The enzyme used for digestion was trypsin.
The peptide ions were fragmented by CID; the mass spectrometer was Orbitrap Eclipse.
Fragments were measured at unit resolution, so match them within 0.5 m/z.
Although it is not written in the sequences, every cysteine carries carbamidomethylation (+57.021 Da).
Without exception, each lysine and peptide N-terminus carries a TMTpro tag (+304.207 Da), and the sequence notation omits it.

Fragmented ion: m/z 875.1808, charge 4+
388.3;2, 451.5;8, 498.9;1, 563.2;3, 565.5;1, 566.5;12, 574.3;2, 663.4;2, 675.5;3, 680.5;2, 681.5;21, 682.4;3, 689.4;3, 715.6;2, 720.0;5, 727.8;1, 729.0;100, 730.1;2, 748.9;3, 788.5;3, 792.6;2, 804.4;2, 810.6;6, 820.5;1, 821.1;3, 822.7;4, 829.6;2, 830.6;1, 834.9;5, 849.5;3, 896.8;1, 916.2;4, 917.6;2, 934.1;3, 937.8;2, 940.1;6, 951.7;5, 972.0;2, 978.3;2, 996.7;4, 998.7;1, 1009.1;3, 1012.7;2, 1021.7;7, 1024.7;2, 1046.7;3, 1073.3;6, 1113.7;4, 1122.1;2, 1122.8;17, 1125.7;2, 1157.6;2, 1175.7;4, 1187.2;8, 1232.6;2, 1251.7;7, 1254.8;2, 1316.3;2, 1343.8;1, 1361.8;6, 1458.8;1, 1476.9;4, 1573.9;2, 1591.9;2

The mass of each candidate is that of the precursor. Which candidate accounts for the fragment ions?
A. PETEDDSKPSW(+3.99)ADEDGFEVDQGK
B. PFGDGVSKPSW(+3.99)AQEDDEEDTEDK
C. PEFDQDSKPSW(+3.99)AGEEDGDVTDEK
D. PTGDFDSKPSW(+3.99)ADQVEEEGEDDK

The answer is PTGDFDSKPSW(+3.99)ADQVEEEGEDDK, option D. Matched b and y ions by option: 4 for A, 2 for B, 5 for C and 25 for D.

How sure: 90%
Peak annotations:
mz,ion
729.0,b8++
681.5,y3+
1122.8,b15++
566.5,y2+
451.5,y1+
1187.2,b16++
1021.7,y15++
1251.7,b17++
810.6,y4+
1073.3,b14++
951.7,b12++
916.2,b11++
822.7,b5+
849.5,y5-H2O+
675.5,b4+
821.1,b10++
1009.1,b13++
682.4,y3+ M+1
1316.3,b18++
1254.8,y8+
1012.7,y15-H2O++
792.6,y4-H2O+
1125.7,y7+
1024.7,b7+